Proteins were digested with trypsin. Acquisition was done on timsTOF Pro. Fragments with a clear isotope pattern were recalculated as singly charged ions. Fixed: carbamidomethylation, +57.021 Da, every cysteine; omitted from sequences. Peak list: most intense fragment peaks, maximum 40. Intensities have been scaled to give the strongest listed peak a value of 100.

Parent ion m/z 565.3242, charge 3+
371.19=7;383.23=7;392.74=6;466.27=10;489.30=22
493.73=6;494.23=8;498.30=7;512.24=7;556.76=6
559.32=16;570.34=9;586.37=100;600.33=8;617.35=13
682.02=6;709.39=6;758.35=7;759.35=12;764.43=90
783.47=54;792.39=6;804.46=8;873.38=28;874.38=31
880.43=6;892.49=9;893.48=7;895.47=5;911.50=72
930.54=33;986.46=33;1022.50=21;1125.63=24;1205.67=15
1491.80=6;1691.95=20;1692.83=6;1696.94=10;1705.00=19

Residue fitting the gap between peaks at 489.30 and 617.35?
The residue matching the gap of 128.05 is glutamine (Q), residue mass 128.06.

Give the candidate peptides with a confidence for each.
RVELAK(hib)FFQTQIK
Assignment confidence: strong
Other possibilities: none

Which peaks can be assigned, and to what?
383.23,b6-H2O^2
489.30,y4
498.30,b4
559.32,parent-H2O^3
600.33,y5-NH3
617.35,y5
764.43,y6
783.47,b6
911.50,y7
930.54,b7
1125.63,y8
1205.67,b9

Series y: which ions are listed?
y4, y5, y6, y7 and y8.

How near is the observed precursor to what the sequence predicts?
Calculation gives m/z 565.3260, hence an error of -3.3 ppm.

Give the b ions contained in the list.
b4, b6, b7 and b9.